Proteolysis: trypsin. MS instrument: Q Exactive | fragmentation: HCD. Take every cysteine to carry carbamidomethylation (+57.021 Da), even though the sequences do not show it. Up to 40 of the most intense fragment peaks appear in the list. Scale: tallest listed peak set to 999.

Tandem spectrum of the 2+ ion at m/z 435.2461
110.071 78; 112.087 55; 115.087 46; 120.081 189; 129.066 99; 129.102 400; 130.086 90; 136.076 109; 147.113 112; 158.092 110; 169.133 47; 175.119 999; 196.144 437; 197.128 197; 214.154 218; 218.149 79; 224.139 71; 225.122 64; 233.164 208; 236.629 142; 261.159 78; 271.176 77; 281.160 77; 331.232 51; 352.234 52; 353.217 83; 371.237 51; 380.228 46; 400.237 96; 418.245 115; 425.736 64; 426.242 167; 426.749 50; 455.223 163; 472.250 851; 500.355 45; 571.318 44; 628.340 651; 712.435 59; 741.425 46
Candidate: QIGVPAER
Estimated probability: 99%
PTMs: none; Calculated mass: 868.4767 Da; Precursor mass error: +1.1 ppm; Cleavages seen: 5 of 7; Order not shown by the fragments: P5-E7
Peak identities: 175.12 [y1], 472.25 [y4], 236.63 [y4^2], 571.32 [y5], 628.34 [y6], 741.43 [y7], 158.09 [y1-NH3], 455.22 [y4-NH3], 224.14 [b2-H2O], 225.12 [b2-NH3], 281.16 [b3-H2O], 380.23 [b4-H2O], 214.15 [a2], 271.18 [a3], 426.24 [prec-H2O^2], 169.13 [VP-CO internal], 197.13 [VP internal], 112.09 [imm(R-NH3)]